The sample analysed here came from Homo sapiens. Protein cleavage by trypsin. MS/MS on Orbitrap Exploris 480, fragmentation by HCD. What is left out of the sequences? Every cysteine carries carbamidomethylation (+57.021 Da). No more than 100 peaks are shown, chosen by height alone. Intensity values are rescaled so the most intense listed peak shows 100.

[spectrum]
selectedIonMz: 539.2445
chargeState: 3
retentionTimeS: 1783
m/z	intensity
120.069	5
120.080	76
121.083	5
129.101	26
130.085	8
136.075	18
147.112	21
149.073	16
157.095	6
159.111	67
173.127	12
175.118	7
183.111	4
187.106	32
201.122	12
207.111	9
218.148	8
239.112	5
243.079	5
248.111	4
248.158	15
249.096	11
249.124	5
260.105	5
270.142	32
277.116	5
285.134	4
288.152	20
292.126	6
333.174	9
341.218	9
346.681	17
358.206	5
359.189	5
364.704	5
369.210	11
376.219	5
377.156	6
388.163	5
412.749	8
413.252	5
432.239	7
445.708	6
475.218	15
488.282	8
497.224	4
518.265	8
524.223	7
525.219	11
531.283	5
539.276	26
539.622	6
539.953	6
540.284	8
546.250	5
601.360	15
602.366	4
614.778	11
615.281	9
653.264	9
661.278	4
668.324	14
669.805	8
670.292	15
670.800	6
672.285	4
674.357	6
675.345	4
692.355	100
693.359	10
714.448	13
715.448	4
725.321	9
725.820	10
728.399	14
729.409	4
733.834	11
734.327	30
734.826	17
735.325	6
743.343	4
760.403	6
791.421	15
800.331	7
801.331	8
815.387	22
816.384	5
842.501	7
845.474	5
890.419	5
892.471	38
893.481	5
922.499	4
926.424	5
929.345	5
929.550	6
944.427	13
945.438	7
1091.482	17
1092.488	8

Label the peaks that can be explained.
147.112 -> y1 +K | 248.158 -> y2 +T | 376.219 -> y3 +Q | 270.142 -> y4++ +Y | 668.324 -> y5 +E | 815.387 -> y6 +F | 944.427 -> y7 +E | 1091.482 -> y8 +F | 546.250 -> y8++ | 614.778 -> y9++ +H | 260.105 -> b2 +MQ | 388.163 -> b3 +Q | 525.219 -> b4 +H | 672.285 -> b5 +F | 801.331 -> b6 +E | 129.101 -> y1-H2O | 130.085 -> y1-NH3 | 358.206 -> y3-H2O | 359.189 -> y3-NH3 | 926.424 -> y7-H2O | 669.805 -> y10-H2O++ | 670.292 -> y10-NH3++ | 733.834 -> y11-H2O++ | 734.327 -> y11-NH3++ | 243.079 -> b2-NH3 | 497.224 -> a4 | 120.080 -> imm F | 136.075 -> imm Y | 121.083 -> imm F isotope | 615.281 -> y9++ isotope | 734.826 -> y11-NH3++ isotope | 735.325 -> y11-NH3++ 2nd isotope | 816.384 -> y6 isotope | 945.438 -> y7 isotope | 1092.488 -> y8 isotope

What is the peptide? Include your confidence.
MQQHFEFEYQTK
Match confidence: secure
Probable second peptide in the scan: FSQLLQAAAK, charge 2, m/z 538.81; its peaks: 218.148 -> y2 | 488.282 -> y5 | 601.360 -> y6 | 714.448 -> y7 | 842.501 -> y8